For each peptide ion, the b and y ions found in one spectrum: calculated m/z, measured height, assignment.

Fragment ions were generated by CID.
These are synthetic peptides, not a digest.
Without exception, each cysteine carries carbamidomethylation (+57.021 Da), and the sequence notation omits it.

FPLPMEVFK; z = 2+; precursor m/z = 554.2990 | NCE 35
245.128 / 16 [b2], 294.181 / 2 [y2], 358.213 / 15 [b3], 375.696 / 9 [y6^2+], 393.250 / 2 [y3]
432.238 / 18 [y7^2+], 522.292 / 1 [y4], 653.333 / 4 [y5], 715.348 / 2 [b6], 750.385 / 100 [y6]
814.417 / 2 [b7], 863.470 / 35 [y7], 960.522 / 5 [y8], 961.485 / 5 [b8]

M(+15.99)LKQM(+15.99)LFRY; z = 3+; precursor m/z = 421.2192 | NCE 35
169.595 / 5 [y2^2+], 182.081 / 9 [y1], 243.129 / 3 [y3^2+], 259.144 / 2 [b4^2+], 261.127 / 7 [b2]
299.671 / 5 [y4^2+], 332.661 / 26 [b5^2+], 338.182 / 10 [y2], 373.189 / 13 [y5^2+], 389.222 / 32 [b3]
437.218 / 18 [y6^2+], 462.738 / 2 [b7^2+], 485.251 / 100 [y3], 501.266 / 67 [y7^2+], 517.280 / 11 [b4]
540.788 / 9 [b8^2+], 557.807 / 22 [y8^2+], 598.335 / 30 [y4], 664.316 / 10 [b5], 745.370 / 1 [y5]

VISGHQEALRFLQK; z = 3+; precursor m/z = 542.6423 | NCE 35
213.160 / 3 [b2], 438.277 / 2 [y7^2+], 566.827 / 1 [y9^2+], 635.357 / 4 [y10^2+], 663.867 / 5 [y11^2+]
676.378 / 1 [b12^2+], 707.383 / 100 [y12^2+], 740.407 / 5 [b13^2+], 763.926 / 5 [y13^2+]

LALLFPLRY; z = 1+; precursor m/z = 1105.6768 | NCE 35
338.182 / 3 [y2], 411.297 / 7 [b4], 451.266 / 4 [y3], 548.319 / 42 [y4], 558.365 / 12 [b5]
655.418 / 8 [b6], 695.388 / 24 [y5], 768.502 / 4 [b7], 808.472 / 16 [y6], 921.556 / 13 [y7]
924.603 / 100 [b8], 992.593 / 7 [y8]

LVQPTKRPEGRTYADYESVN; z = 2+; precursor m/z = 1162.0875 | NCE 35
799.444 / 2 [b14^2+], 823.515 / 2 [b7], 856.958 / 100 [b15^2+], 938.489 / 2 [b16^2+], 991.982 / 1 [y17^2+]
1003.010 / 16 [b17^2+], 1046.526 / 2 [b18^2+], 1049.610 / 12 [b9], 1096.061 / 11 [b19^2+], 1105.545 / 5 [y19^2+]
1106.632 / 1 [b10], 1274.565 / 6 [y11], 1500.660 / 2 [y13]

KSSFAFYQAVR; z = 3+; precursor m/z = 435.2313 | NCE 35
137.597 / 1 [y2^2+], 173.116 / 1 [y3^2+], 175.119 / 9 [y1], 216.134 / 1 [b2], 237.145 / 9 [y4^2+]
261.140 / 3 [b5^2+], 274.187 / 27 [y2], 318.677 / 60 [y5^2+], 334.674 / 16 [b6^2+], 345.224 / 85 [y3]
392.211 / 29 [y6^2+], 416.205 / 73 [b7^2+], 427.730 / 3 [y7^2+], 450.235 / 7 [b4], 473.283 / 100 [y4]
480.235 / 65 [b8^2+], 501.264 / 2 [y8^2+], 515.753 / 29 [b9^2+], 521.272 / 48 [b5], 565.287 / 9 [b10^2+]
588.296 / 3 [y10^2+], 636.346 / 36 [y5], 668.340 / 80 [b6], 783.415 / 3 [y6], 831.404 / 13 [b7]

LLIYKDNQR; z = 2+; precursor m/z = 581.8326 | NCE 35
175.119 / 1 [y1], 227.175 / 25 [b2], 303.178 / 2 [y2], 330.675 / 9 [y5^2+], 340.259 / 13 [b3]
412.206 / 23 [y6^2+], 417.220 / 31 [y3], 468.749 / 100 [y7^2+], 503.323 / 4 [b4], 525.291 / 31 [y8^2+]
532.247 / 44 [y4], 631.418 / 2 [b5], 660.342 / 50 [y5], 746.445 / 17 [b6], 823.406 / 84 [y6]
860.488 / 1 [b7], 936.490 / 33 [y7], 988.546 / 3 [b8]

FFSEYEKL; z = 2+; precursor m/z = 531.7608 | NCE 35
260.197 / 5 [y2], 295.144 / 32 [b2], 382.176 / 5 [b3], 389.239 / 3 [y3], 458.227 / 2 [y7^2+]
466.213 / 5 [b7^2+], 511.219 / 3 [b4], 552.303 / 10 [y4], 674.282 / 1 [b5], 681.345 / 6 [y5]
768.377 / 100 [y6], 803.325 / 7 [b6], 915.446 / 5 [y7], 931.420 / 7 [b7]

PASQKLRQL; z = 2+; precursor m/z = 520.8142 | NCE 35
169.097 / 8 [b2], 256.129 / 7 [b3], 260.160 / 3 [y2], 384.188 / 15 [b4], 391.238 / 7 [b7^2+]
416.262 / 38 [y3], 436.769 / 77 [y7^2+], 455.267 / 48 [b8^2+], 472.288 / 36 [y8^2+], 512.283 / 100 [b5]
529.346 / 48 [y4], 625.367 / 10 [b6], 657.441 / 32 [y5], 781.468 / 15 [b7], 785.499 / 11 [y6]
872.531 / 27 [y7], 909.526 / 1 [b8], 943.568 / 5 [y8]

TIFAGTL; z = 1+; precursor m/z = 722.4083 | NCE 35
215.139 / 3 [b2], 290.171 / 3 [y3], 361.208 / 6 [y4], 362.207 / 16 [b3], 433.245 / 31 [b4]
490.266 / 28 [b5], 508.277 / 69 [y5], 591.314 / 100 [b6]

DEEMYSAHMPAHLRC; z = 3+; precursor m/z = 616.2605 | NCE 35
179.048 / 1 [y1], 245.077 / 17 [b2], 293.150 / 3 [y4^2+], 335.150 / 2 [y2], 374.119 / 20 [b3]
377.195 / 5 [y6^2+], 442.715 / 6 [y7^2+], 448.234 / 5 [y3], 482.179 / 1 [b8^2+], 505.160 / 7 [b4]
511.245 / 13 [y8^2+], 546.763 / 12 [y9^2+], 547.700 / 4 [b9^2+], 585.293 / 9 [y4], 590.279 / 55 [y10^2+]
596.226 / 4 [b10^2+], 631.744 / 2 [b11^2+], 656.330 / 3 [y5], 668.223 / 4 [b5], 671.811 / 98 [y11^2+]
700.274 / 4 [b12^2+], 737.331 / 82 [y12^2+], 753.382 / 21 [y6], 755.255 / 5 [b6], 756.816 / 4 [b13^2+]
801.852 / 100 [y13^2+], 826.292 / 3 [b7], 834.867 / 3 [b14^2+], 866.374 / 1 [y14^2+], 884.423 / 5 [y7]
963.351 / 2 [b8], 1021.482 / 1 [y8], 1094.392 / 2 [b9]